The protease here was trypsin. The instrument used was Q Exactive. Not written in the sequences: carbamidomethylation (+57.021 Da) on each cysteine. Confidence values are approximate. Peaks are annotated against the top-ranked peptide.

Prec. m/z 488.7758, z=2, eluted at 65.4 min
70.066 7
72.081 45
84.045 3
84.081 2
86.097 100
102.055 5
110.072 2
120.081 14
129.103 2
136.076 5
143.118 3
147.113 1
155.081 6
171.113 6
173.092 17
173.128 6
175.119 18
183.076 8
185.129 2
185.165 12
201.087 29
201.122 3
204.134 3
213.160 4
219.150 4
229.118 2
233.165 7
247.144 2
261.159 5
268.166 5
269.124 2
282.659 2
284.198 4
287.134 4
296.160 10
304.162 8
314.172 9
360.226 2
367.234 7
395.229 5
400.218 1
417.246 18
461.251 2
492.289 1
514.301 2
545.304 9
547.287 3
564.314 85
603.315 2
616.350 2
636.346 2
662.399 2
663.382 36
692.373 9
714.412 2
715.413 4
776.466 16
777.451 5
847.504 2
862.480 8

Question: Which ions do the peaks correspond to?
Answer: 72.08: imm(V), 84.05: imm(E-H2O), 86.10: imm(L/I), 102.06: a1, 120.08: imm(F), 173.09: a2, 175.12: y1, 183.08: b2-H2O, 185.13: internal AL, 185.17: internal LV-CO, 201.09: b2, 213.16: internal LV, 219.15: internal VF-CO, 233.17: internal FI-CO, 247.14: internal VF, 261.16: internal FI, 282.66: y4^2+, 284.20: internal ALV, 287.13: y2-NH3, 296.16: b3-H2O, 304.16: y2, 314.17: b3, 360.23: internal LVF, 395.23: b4-H2O, 400.22: y3-NH3, 417.25: y3, 547.29: y4-NH3, 564.31: y4, 663.38: y5, 776.47: y6, 847.50: y7

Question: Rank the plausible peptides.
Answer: EALVFIER, 99%

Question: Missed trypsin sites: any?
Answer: Count: 0.